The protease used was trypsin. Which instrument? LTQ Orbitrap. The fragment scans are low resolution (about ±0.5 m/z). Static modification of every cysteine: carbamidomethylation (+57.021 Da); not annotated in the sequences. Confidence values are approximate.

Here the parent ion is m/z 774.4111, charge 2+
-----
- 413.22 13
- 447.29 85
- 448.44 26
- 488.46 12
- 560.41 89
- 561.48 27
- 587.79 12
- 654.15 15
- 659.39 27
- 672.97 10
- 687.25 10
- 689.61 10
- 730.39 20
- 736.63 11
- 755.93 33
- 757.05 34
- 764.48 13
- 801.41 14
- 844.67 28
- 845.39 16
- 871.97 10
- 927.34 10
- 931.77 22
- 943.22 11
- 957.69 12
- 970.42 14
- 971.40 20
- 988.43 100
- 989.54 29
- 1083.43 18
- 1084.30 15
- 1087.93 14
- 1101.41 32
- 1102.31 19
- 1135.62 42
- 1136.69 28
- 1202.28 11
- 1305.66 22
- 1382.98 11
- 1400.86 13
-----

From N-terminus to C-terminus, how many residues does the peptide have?
Length: 15 residues.

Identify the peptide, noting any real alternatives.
{"LGLEFGSNAVITNGR": "99%"}

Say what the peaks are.
413.22 is b4; 447.29 is y4; 448.44 is y4 13C; 560.41 is y5 or b5; 659.39 is y6; 689.61 is y13 2+; 730.39 is y7; 801.41 is b8-NH3; 844.67 is y8; 931.77 is y9; 970.42 is b10-H2O or y10-H2O; 971.40 is b10-NH3 or y10-NH3; 988.43 is y10; 989.54 is y10 13C; 1101.41 is b11; 1102.31 is b11 13C; 1135.62 is y11; 1136.69 is y11 13C

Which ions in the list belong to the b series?
b4 and b11.

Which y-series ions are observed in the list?
y4, y6, y7, y8, y9, y10, y11 and y13.

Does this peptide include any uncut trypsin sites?
No.